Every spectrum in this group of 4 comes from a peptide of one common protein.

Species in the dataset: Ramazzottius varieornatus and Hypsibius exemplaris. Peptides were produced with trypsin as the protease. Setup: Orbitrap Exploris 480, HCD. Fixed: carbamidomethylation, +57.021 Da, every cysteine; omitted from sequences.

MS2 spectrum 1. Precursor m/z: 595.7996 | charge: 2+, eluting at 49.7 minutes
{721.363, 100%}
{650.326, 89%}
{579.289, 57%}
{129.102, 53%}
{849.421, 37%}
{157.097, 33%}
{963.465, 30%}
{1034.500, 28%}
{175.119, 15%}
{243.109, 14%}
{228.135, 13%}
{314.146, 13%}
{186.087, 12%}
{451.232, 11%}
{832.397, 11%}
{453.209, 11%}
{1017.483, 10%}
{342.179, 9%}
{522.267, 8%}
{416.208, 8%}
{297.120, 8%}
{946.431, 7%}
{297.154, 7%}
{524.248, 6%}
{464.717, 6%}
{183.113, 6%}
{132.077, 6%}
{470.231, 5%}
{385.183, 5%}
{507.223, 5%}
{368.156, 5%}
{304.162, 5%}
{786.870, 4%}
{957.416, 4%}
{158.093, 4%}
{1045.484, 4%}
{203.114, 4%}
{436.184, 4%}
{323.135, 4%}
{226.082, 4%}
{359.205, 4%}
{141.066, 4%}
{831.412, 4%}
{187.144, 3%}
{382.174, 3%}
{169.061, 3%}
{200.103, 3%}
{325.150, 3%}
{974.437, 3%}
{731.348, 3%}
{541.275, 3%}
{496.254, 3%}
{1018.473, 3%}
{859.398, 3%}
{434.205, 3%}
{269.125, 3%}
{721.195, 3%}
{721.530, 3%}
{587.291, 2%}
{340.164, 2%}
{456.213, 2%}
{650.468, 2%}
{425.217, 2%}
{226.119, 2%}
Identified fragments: 175.119 y1+ +R; 304.162 y2+ +E; 451.232 y3+ +F; 522.267 y4+ +A; 579.289 y5+ +G; 650.326 y6+ +A; 721.363 y7+ +A; 849.421 y8+ +Q; 425.217 y8++; 963.465 y9+ +N; 1034.500 y10+ +A; 157.097 b2+ +GV; 228.135 b3+ +A; 342.179 b4+ +N; 470.231 b5+ +Q; 541.275 b6+ +A; 158.093 y1-NH3+; 434.205 y3-NH3+; 831.412 y8-H2O+; 832.397 y8-NH3+; 416.208 y8-H2O++; 946.431 y9-NH3+; 1017.483 y10-NH3+; 325.150 b4-NH3+; 453.209 b5-NH3+; 524.248 b6-NH3+; 129.102 a2+; 587.291 prec-NH3++; 186.087 int. AN; 200.103 int. QA; 243.109 int. NQ; 314.146 int. ANQ; 385.183 int. ANQA
Matches:
- GVANQAAGAFER (confidence 99%)

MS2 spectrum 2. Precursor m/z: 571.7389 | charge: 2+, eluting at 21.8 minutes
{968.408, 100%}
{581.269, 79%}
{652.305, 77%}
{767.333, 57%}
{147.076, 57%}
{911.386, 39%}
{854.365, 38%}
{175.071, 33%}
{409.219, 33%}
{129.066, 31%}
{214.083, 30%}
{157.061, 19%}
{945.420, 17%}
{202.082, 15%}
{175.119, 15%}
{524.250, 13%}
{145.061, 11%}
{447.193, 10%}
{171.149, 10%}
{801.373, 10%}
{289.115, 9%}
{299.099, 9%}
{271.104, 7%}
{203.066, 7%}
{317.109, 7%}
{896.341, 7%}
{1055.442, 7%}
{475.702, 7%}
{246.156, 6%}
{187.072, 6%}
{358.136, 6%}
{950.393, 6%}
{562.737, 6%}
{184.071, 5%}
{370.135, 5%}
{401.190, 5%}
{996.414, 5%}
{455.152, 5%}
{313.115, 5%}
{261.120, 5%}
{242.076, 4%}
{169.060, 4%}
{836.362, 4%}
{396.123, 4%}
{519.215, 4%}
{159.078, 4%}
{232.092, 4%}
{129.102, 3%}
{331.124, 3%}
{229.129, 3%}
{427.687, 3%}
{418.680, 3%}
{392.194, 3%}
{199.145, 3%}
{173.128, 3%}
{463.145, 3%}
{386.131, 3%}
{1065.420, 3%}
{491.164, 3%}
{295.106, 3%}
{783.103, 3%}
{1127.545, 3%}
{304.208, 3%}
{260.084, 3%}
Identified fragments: 175.119 y1+ +R; 246.156 y2+ +A; 409.219 y3+ +Y; 524.250 y4+ +D; 581.269 y5+ +G; 652.305 y6+ +A; 767.333 y7+ +D; 854.365 y8+ +S; 427.687 y8++; 911.386 y9+ +G; 968.408 y10+ +G; 1055.442 y11+ +S; 175.071 b2+ +SS; 232.092 b3+ +G; 289.115 b4+ +G; 229.129 y2-NH3+; 392.194 y3-NH3+; 836.362 y8-H2O+; 418.680 y8-H2O++; 447.193 y9-H2O++; 950.393 y10-H2O+; 475.702 y10-H2O++; 519.215 y11-H2O++; 157.061 b2-H2O+; 214.083 b3-H2O+; 271.104 b4-H2O+; 358.136 b5-H2O+; 147.076 a2+; 261.120 a4+; 562.737 prec-H2O++; 129.066 int. AG; 145.061 int. SG; 159.078 int. DA-CO; 184.071 int. SGG-H2O; 187.072 int. DA; 202.082 int. SGG; 203.066 int. SD; 317.109 int. GGSD; 331.124 int. GSDA
Matches:
- SSGGSDAGDYAR (confidence 99%)

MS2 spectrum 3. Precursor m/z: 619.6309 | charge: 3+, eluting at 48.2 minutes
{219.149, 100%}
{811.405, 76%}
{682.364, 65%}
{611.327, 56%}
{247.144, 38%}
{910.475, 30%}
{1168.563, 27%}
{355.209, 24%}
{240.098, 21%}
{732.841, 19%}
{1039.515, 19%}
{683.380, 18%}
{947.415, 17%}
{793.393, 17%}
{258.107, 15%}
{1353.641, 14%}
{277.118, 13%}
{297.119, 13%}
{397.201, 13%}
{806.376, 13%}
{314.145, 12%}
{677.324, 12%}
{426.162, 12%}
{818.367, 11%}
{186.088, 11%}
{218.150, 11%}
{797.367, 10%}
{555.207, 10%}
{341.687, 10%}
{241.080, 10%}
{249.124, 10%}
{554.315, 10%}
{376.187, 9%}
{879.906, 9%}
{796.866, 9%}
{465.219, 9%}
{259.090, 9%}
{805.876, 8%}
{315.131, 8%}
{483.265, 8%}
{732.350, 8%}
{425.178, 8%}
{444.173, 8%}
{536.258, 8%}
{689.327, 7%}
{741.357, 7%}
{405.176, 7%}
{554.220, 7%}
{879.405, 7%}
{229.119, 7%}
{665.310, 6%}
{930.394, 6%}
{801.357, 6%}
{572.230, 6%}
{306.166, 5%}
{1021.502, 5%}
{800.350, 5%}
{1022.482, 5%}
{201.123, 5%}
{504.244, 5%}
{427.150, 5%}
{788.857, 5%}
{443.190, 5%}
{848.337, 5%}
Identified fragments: 218.150 y2+ +AK; 355.209 y3+ +H; 483.265 y4+ +Q; 611.327 y6+ +GA; 306.166 y6++; 682.364 y7+ +A; 341.687 y7++; 811.405 y8+ +E; 910.475 y9+ +V; 1039.515 y10+ +E; 1168.563 y11+ +E; 1353.641 y13+ +GQ; 677.324 y13++; 741.357 y14++ +Q; 805.876 y15++ +E; 879.405 y16++ +F; 247.144 b2+ +VF; 376.187 b3+ +E; 504.244 b4+ +Q; 689.327 b6+ +GQ; 818.367 b7+ +E; 947.415 b8+ +E; 201.123 y2-NH3+; 793.393 y8-H2O+; 397.201 y8-H2O++; 1021.502 y10-H2O+; 1022.482 y10-NH3+; 732.350 y14-H2O++; 732.841 y14-NH3++; 796.866 y15-H2O++; 797.367 y15-NH3++; 800.350 b7-H2O+; 930.394 b8-NH3+; 219.149 a2+; 186.088 int. QG; 229.119 int. EV; 240.098 int. EQ-H2O; 249.124 int. FE-CO; 258.107 int. EQ; 277.118 int. FE; 297.119 int. EQG-H2O; 314.145 int. QGQ; 315.131 int. EQG; 405.176 int. FEQ; 443.190 int. EQGQ; 444.173 int. GQEE; 806.376 y15++ isotope; 879.906 y16++ isotope
Matches:
- VFEQGQEEVEAGAQHAK (confidence 99%)

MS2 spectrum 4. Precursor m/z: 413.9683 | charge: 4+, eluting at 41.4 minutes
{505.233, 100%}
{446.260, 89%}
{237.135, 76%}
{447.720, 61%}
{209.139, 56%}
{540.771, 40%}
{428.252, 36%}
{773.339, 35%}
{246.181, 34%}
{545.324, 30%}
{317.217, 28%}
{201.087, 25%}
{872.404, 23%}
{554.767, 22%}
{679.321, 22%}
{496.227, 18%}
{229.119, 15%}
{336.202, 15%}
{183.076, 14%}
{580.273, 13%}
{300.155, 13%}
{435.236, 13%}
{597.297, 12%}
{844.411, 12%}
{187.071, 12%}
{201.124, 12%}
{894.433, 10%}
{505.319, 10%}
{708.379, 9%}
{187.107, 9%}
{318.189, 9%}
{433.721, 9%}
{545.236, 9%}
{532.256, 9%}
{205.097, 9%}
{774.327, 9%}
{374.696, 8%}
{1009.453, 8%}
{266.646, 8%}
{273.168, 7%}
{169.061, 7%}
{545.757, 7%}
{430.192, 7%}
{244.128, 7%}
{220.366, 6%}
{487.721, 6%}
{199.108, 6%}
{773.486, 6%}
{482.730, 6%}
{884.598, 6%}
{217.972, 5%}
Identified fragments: 246.181 y2+ +VK; 317.217 y3+ +A; 446.260 y4+ +E; 545.324 y5+ +V; 273.168 y5++; 237.135 b2+ +HV; 336.202 b3+ +V; 580.273 b5+ +ED; 894.433 b8+ +KGE; 447.720 b8++; 1009.453 b9+ +D; 505.233 b9++; 554.767 b10++ +V; 428.252 y4-H2O+; 318.189 b3-H2O+; 496.227 b9-H2O++; 545.757 b10-H2O++; 209.139 a2+; 169.061 int. GE-H2O; 183.076 int. EA-H2O; 187.071 int. GE; 201.087 int. EA; 201.124 int. VE-CO; 229.119 int. VE; 244.128 int. DK; 300.155 int. VEA; 430.192 int. EDKG
Matches:
- HVVEDKGEDVVEAVK (confidence 99%)

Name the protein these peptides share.
Group 3 late-embryogenesis abundant protein, mitochondrial (RvLEAM, A0A0E4AVP3, Ramazzottius varieornatus).

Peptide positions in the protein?
SSGGSDAGDYAR (36-47), GVANQAAGAFER (70-81), VFEQGQEEVEAGAQHAK (100-116), HVVEDKGEDVVEAVK (146-160).

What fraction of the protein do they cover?
They cover 19% of the protein, 56 of its 293 residues.